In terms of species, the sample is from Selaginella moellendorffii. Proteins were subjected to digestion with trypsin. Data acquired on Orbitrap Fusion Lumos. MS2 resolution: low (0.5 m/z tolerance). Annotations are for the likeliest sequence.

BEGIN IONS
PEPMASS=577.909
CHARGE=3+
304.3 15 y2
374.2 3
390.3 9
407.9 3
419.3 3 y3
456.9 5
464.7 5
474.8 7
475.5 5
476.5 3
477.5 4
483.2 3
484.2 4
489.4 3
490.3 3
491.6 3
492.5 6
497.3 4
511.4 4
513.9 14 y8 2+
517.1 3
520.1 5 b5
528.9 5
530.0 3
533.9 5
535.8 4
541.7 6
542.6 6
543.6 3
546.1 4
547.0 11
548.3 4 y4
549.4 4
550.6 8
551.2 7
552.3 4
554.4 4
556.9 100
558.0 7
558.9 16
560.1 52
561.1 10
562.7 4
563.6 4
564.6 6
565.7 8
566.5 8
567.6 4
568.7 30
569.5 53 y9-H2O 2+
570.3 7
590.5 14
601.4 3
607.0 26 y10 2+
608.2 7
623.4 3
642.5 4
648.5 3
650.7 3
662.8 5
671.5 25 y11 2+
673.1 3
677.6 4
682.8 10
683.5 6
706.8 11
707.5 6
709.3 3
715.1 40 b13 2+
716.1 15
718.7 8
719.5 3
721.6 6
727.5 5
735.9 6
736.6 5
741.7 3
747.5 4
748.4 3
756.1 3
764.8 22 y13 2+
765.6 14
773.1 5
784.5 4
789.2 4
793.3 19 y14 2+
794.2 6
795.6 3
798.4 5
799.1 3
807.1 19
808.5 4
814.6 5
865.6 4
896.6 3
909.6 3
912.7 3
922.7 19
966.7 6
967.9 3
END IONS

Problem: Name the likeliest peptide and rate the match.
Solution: M[Oxidation]GGEEGEVLHEEDER, probability 99%